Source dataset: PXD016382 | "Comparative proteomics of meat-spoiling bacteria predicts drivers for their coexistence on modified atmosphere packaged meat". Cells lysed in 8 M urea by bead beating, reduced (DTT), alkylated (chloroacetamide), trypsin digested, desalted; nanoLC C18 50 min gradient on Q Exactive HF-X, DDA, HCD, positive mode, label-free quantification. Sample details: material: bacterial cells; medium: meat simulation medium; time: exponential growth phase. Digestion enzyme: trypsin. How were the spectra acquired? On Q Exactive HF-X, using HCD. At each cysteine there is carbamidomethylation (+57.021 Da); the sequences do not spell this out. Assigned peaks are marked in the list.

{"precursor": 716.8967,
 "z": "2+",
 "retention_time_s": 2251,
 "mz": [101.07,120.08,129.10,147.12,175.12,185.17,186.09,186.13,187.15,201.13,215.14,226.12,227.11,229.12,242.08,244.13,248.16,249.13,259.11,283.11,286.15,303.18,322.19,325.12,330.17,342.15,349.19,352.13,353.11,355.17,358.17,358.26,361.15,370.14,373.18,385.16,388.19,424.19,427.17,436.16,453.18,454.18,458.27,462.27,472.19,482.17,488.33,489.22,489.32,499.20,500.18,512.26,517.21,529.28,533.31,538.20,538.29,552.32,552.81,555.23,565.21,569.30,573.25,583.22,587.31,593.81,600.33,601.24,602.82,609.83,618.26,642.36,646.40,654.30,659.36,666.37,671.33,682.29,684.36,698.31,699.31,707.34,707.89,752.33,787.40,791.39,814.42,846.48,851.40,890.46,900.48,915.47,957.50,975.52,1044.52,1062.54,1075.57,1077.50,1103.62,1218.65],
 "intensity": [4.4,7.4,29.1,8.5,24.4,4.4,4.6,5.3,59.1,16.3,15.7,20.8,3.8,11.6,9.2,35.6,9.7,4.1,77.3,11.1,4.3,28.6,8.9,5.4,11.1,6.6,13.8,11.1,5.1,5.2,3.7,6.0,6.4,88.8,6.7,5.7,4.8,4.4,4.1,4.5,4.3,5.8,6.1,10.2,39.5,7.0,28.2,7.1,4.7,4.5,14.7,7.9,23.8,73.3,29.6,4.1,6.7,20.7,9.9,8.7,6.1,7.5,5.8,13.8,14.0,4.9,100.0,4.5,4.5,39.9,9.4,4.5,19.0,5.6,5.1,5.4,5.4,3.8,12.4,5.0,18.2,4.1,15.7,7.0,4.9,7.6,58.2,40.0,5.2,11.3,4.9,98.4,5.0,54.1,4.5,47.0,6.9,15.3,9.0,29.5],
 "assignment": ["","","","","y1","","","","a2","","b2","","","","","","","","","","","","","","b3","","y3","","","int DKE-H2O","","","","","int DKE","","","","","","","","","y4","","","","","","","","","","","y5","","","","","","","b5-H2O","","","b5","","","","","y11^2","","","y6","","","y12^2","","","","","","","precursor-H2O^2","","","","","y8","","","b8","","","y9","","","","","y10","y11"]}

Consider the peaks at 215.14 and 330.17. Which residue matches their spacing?
For a gap of 115.03, the match is aspartate (D), with residue mass 115.03.

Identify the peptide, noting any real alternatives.
  TIDKEEAIALSSR, 99%
Another precursor seems to contribute: DLEGKVDAEEVTK, 2+, precursor 716.87. Ions: y1 147.12, b2 229.12, y2 248.16, b3 358.17, b6 642.36, y7 791.39, y8 890.46, y10 1075.57